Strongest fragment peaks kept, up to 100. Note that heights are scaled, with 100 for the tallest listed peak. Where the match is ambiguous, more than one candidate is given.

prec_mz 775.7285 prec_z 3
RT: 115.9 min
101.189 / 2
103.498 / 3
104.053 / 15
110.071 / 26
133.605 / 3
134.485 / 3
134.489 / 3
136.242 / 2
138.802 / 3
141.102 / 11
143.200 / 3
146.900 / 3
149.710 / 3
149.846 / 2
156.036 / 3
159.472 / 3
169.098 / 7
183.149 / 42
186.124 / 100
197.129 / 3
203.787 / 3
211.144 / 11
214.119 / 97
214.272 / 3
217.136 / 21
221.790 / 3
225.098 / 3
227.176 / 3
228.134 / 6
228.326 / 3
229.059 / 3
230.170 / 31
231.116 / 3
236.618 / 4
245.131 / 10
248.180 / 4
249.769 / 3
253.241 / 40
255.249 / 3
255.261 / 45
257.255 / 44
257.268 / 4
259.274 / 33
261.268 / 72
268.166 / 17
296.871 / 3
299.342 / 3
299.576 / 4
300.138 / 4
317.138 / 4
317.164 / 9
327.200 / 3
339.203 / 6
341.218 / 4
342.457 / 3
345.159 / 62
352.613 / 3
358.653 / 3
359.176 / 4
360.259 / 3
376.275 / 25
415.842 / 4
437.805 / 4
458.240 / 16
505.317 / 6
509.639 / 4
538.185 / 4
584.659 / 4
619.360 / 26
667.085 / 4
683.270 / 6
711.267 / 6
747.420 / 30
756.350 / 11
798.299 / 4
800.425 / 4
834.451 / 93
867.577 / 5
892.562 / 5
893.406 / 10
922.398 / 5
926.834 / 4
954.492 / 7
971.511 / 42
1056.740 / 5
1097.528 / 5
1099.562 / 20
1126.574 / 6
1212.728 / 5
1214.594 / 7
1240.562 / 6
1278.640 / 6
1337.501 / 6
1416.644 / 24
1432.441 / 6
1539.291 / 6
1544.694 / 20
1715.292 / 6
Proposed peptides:
#1 NVMLLPIGASDDGAHSQNEK[TMT6plex] (confident)
Modifications: a TMT 6/10/11-plex tag on K20; Calculated monoisotopic mass: 2324.1633 Da; Precursor mass error: +0.1 ppm; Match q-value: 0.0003; Organism: Mytilus galloprovincialis; Neutral mass: 2324.164 Da; Stretches of unproven order: N1-V2, L5-A9, S10-D11, G13-A14
Peak labels: y1 at 376.275; y2 at 505.317; y3 at 619.360; y4 at 747.420; y5 at 834.451; y6 at 971.511; y8 at 1099.562; y9 at 1214.594; y11 at 1416.644; b2 at 214.119; b3 at 345.159; b4 at 458.240; y6-NH3 at 954.492; a2 at 186.124; a3 at 317.164; internal LP-CO at 183.149; internal LP at 211.144; internal ML-CO at 217.136; internal HS at 225.098; internal LL at 227.176; internal VM at 231.116; internal ML at 245.131; internal PIG at 268.166; internal PIGA at 339.203; Imm-M at 104.053; Imm-H at 110.071; whole tag at 230.170

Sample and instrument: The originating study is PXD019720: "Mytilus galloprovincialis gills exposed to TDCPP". Source organism: Mytilus galloprovincialis. Sample details: run type: fraction series; material: gills; mixed conditions: control, solvent control (acetone) and TDCPP 10 µg/L at 7 and 28 days; extract: high pH reversed-phase peptide fraction; fraction: fraction 5. Peptides were generated by digestion with trypsin. For these measurements the instrument was LTQ Orbitrap Elite.